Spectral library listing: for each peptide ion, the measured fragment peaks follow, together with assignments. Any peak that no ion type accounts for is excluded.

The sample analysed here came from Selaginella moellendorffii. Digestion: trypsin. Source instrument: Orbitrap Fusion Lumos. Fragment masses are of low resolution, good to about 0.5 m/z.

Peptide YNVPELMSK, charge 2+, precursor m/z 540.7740
278.2/34 b2
377.3/33 b3
378.4/7 b3+i
532.1/52 precursor-18^2
603.3/7 b5
607.4/7 y5
704.6/100 y6
705.5/41 y6+i
803.6/39 y7
804.6/14 y7+i
Probability correct: 0.95

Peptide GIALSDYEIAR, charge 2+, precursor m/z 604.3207
355.4/10 b4
359.4/5 y3
442.5/11 b5
488.5/9 y4
519.5/30 y9^2
557.5/8 b6
595.6/52 precursor-18^2
651.5/13 y5
652.5/5 y5+i
720.6/10 b7
766.7/73 y6
767.6/27 y6+i
835.6/4 y7-18
849.6/8 b8
853.6/100 y7
854.6/34 y7+i
962.7/10 b9
966.7/23 y8
967.7/10 y8+i
1033.7/7 b10
1037.7/28 y9
1038.8/13 y9+i
Probability correct: 0.99

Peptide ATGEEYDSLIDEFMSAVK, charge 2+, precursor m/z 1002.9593
766.6/17 b7
811.7/20 y7
888.6/14 y15^2
926.6/100 y8
927.8/31 y8+i
966.5/35 b9
967.5/16 b9+i
1039.7/79 y9
1040.8/25 y9+i
1061.7/15 b10-18
1079.6/37 b10
1152.9/36 y10
1153.8/16 y10+i
1194.9/13 b11
1240.0/43 y11
1240.9/15 y11+i
1323.8/19 b12
1354.9/67 y12
1356.1/28 y12+i
1518.0/35 y13
1647.1/20 y14
Probability correct: 0.99